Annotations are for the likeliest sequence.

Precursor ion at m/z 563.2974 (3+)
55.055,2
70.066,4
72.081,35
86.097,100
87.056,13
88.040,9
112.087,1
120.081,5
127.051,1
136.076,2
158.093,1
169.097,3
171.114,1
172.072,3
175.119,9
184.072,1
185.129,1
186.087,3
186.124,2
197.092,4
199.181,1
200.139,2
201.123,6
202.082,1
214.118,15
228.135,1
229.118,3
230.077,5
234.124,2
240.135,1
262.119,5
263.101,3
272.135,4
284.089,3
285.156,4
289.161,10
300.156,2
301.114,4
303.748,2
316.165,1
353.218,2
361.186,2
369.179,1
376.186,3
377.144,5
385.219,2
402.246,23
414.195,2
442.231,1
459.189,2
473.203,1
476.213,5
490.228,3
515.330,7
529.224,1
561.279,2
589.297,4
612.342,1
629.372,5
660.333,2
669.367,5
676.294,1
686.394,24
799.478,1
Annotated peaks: 72.081 = Imm-V, 86.097 = Imm-L/I, 87.056 = Imm-N, 88.040 = Imm-D, 112.087 = Imm-R-NH3, 120.081 = Imm-F, 158.093 = y1-NH3, 171.114 = int. LG, 172.072 = int. GN, 175.119 = y1, 185.129 = int. LA, 186.087 = int. AN, 186.124 = a2, 197.092 = b2-NH3, 200.139 = int. NL-CO, 201.123 = int. DL-CO, 202.082 = int. ND-CO, 214.118 = b2, 228.135 = int. NL, 229.118 = int. DL, 230.077 = int. ND, 234.124 = int. NF-CO, 262.119 = int. NF, 263.101 = int. FD, 272.135 = y2-NH3, 285.156 = int. LGN, 289.161 = y2, 300.156 = int. DLA, 301.114 = int. AND, 361.186 = b3, 376.186 = int. FDL, 377.144 = int. NFD, 385.219 = y3-NH3, 402.246 = y3, 414.195 = int. DLAN, 459.189 = b4-NH3, 476.213 = b4, 490.228 = int. NFDL, 515.330 = y4, 589.297 = b5, 612.342 = y5-NH3, 629.372 = y5, 660.333 = b6, 669.367 = y6-NH3, 686.394 = y6, 799.478 = y7
Leading candidate: VNFDLANDLGNLLNR (prob. 0.99)
Mass error: +0.9 ppm; Explained intensity: 92%; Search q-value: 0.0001; Source protein: Methionine--tRNA ligase (metG, A0A3F3HG39); Position in protein: 357-371; Residues the ladder does not order: V1-N2, N7-D8

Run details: The material is from Fructobacillus tropaeoli. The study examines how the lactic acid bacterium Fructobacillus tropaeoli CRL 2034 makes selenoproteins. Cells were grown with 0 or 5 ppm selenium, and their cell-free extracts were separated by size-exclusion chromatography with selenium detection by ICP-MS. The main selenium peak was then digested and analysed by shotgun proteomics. Experimental condition: strain: CRL 2034; material: cell-free extract; medium: MRSf; time: 24 h growth; extract: size-exclusion chromatography selenium peak fraction, trypsin digest. Digested with trypsin. For these measurements the instrument was Q Exactive HF and fragmentation was done by HCD.